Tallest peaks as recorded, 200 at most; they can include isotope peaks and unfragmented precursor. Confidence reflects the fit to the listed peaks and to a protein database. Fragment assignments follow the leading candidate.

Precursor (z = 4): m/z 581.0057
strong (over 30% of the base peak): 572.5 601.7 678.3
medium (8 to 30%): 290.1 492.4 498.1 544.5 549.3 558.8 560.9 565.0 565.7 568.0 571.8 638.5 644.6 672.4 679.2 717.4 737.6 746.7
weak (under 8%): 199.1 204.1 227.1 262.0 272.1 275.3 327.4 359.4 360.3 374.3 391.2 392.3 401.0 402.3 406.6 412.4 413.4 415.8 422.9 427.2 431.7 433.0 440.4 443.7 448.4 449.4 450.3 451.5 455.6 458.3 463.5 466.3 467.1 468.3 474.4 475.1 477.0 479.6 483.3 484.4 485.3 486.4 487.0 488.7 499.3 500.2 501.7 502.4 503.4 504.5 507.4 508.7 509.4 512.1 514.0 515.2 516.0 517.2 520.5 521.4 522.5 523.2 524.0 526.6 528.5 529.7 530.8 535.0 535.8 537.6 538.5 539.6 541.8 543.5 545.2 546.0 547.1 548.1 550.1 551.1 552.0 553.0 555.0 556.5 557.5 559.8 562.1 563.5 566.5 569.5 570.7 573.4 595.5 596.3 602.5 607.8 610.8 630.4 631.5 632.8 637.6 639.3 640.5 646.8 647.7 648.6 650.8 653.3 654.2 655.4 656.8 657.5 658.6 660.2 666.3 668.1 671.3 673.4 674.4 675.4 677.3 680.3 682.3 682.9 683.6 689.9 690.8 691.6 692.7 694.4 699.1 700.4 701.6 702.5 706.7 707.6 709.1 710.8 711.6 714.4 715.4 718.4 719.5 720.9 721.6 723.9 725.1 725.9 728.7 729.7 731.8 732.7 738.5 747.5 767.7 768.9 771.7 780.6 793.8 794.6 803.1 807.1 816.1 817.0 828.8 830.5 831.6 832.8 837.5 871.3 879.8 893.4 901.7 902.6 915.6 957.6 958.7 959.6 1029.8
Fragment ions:
275.3,y3 +AGK
483.3,y5 +AH
630.4,y6 +M[Oxidation]
717.4,y7 +S
830.5,y8 +L
544.5,y16(3+)
601.7,y18(3+) +GN
644.6,y19(3+) +E
678.3,y20(3+) +T
290.1,b2 +C[Carbamidomethyl]E
391.2,b3 +T
746.7,b14(2+)
498.1,b14(3+)
737.6,b14-18(2+)
549.3,a5
392.3,b3+i
484.4,y5+i
631.5,y6+i
718.4,y7+i
831.6,y8+i
ID: C[Carbamidomethyl]ETEGNPHTHEAGALSM[Oxidation]AHAGK 98%
PTMs: carbamidomethylation on C1 and oxidation on M17; Chemical formula: C93H145N31O35S2; Calculated monoisotopic mass: 2319.9961 Da; Precursor error: -1.0 ppm; Explained intensity: 32%; Taxon: Bacillus subtilis; Precursor neutral mass: 2319.994 Da

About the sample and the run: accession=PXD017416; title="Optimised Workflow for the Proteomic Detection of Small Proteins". The sample comes from Bacillus subtilis subsp. subtilis str. 168. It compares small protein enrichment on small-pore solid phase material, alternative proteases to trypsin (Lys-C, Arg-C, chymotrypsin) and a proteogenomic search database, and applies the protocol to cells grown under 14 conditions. Recorded for this sample: strain: 168 trp+; material: cells (intracellular proteins); extract: Lys-C digest; method: LTQ Orbitrap Elite, CID. For digestion, trypsin was used. Fragment ions were generated by CID. MS2 resolution: low (0.5 m/z tolerance).